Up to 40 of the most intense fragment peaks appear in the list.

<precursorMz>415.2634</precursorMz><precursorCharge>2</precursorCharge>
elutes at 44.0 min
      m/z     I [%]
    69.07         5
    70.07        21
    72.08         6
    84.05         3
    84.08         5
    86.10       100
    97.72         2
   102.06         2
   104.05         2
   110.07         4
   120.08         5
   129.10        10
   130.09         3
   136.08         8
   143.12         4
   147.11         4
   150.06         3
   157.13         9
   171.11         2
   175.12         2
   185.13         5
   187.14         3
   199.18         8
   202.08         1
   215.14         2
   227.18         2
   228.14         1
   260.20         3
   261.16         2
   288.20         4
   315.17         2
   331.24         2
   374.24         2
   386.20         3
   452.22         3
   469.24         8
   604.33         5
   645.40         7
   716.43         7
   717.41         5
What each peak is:
m/z 147.11: y1
m/z 260.20: y2
m/z 331.24: y3
m/z 645.40: y6
m/z 716.43: y7
m/z 185.13: b2
m/z 386.20: b4
m/z 129.10: y1-18
m/z 130.09: y1-17
m/z 157.13: a2
m/z 202.08: internal SN
m/z 228.14: internal NI
m/z 315.17: internal SNI
m/z 84.08: K-17 immonium
m/z 86.10: L/I immonium
What it could be:
* IASNIALK (0.99)
Error: +6.4 ppm | Matched intensity: 59% | Protein match: phosphoenolpyruvate carboxykinase (GTP) (NEMVEDRAFT_v1g103590, A7S418)

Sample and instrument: The sample was sourced from Nematostella vectensis. Peptides were produced with trypsin as the protease. Run on Q Exactive, fragmented with HCD.